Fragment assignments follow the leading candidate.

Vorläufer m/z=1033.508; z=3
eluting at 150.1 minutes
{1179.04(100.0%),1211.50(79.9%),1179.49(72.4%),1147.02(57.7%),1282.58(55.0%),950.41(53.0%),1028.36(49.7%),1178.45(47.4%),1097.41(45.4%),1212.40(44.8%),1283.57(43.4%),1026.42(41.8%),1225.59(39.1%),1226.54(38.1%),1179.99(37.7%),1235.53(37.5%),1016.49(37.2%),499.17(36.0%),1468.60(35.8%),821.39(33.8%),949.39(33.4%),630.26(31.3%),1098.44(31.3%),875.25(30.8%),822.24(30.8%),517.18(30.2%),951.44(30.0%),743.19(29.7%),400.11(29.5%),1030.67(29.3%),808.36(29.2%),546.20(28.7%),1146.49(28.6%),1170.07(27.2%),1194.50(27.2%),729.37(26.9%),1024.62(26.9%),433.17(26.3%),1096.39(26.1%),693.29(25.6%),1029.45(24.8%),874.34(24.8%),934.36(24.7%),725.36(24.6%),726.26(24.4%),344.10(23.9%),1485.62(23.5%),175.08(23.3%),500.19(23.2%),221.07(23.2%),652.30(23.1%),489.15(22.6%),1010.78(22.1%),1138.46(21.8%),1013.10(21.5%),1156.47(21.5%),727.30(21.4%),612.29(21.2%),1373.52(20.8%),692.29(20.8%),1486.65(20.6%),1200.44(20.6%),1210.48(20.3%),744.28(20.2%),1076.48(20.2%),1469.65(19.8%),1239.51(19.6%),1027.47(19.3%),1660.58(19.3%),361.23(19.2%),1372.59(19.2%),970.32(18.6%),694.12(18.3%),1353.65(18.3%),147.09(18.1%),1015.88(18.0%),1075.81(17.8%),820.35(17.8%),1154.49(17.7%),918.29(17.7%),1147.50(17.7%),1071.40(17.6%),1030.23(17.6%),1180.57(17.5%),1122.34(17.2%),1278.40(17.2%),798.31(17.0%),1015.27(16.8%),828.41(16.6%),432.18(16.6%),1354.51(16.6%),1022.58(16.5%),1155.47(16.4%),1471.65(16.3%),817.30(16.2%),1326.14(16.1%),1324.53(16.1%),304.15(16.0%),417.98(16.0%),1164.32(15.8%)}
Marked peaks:
1179.04  y23++
1026.42  y10
1225.59  y12 or b12
1235.53  y24++
499.17  b5-H2O
630.26  b6
517.18  b5
743.19  b7
400.11  b4-H2O
808.36  y8
1146.49  b22++
725.36  b7-H2O
344.10  y3-NH3
175.08  a2
652.30  y6
489.15  y5 or a5
1138.46  b11
612.29  b6-H2O
1027.47  y10 isotope
361.23  y3
147.09  y1
1154.49  y11
432.18  y4
1155.47  y11 isotope
1471.65  y14
1324.53  y13
417.98  b4
Peptide candidates:
1. DSNTVLLPSNPSDVTSM(+15.99)VAQAM(+15.99)GVYGALTK (confidence 0.99)
Calculated mass: 3097.4948 Da | Share of listed intensity explained: 27% | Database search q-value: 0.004 | Source protein: Stomatin-like protein 2, mitochondrial (Stoml2, Q99JB2) | Taxon: Mus musculus | Neutral mass: 3097.502 Da | Residues the ladder does not order: D1-T4, P8-P11, S12-S16, V18-A19, A21-M22, G23-V24, Y25-G26, L28-T29

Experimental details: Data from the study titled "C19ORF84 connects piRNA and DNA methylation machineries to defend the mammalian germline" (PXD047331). The sample under study is from Mus musculus. The sample was digested using trypsin. Acquired on Orbitrap Fusion Lumos with HCD. Low-resolution MS/MS; allow 0.5 m/z on fragment masses.